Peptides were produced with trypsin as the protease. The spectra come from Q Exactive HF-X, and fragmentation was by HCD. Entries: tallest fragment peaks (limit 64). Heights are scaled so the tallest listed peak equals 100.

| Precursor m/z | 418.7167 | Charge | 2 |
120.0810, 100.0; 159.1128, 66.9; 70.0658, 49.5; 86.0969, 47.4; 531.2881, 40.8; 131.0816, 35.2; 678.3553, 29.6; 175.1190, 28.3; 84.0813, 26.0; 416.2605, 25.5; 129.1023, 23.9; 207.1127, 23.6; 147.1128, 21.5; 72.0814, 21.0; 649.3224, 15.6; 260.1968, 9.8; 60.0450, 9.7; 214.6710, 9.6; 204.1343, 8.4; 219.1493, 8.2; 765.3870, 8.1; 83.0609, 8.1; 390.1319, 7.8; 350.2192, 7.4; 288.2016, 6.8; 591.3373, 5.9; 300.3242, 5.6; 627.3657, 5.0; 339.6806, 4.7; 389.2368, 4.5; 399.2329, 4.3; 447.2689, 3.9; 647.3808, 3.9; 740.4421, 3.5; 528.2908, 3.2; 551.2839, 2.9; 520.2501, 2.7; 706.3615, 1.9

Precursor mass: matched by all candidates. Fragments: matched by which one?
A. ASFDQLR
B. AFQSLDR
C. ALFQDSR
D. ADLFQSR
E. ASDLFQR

Best fit: A
Matched b and y fragment ions: 7 for A, 2 for B, 2 for C, 2 for D and 4 for E.

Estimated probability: 99%
Peak labels:
y1	175.1190
y2	288.2016
y3	416.2605
y4	531.2881
y5	678.3553
y5++	339.6806
y6	765.3870
y3-NH3	399.2329
a2	131.0816
immonium S	60.0450
immonium L/I	86.0969
immonium F	120.0810